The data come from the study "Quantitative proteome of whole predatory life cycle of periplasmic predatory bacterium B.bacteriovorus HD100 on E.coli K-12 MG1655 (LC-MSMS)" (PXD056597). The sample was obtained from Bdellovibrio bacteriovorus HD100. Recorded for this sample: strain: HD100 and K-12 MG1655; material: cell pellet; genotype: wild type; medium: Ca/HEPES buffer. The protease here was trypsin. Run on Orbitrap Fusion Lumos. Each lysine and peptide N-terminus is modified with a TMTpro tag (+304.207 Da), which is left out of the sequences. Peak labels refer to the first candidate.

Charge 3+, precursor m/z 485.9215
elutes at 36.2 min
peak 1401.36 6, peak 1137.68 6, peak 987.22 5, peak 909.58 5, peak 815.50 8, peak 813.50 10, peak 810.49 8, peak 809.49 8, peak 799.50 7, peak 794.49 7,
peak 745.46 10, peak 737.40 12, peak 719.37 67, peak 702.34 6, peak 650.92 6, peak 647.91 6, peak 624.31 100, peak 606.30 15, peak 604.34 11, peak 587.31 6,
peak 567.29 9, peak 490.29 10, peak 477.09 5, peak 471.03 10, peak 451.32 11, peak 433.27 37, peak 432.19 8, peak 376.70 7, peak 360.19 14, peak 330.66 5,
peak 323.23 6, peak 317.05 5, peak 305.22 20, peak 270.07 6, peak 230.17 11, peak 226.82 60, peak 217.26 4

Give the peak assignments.
y4 at 567.29, y5 +G at 624.31, y6 +I at 737.40, b1 +Q at 433.27, b2 +G at 490.29, b3 +N at 604.34, b4 +D at 719.37, y5-18 at 606.30, b3-17 at 587.31, b4-17 at 702.34, whole tag at 305.22

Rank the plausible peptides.
QGNDIGTQYR
Conf.: high

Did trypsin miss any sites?
The peptide contains none.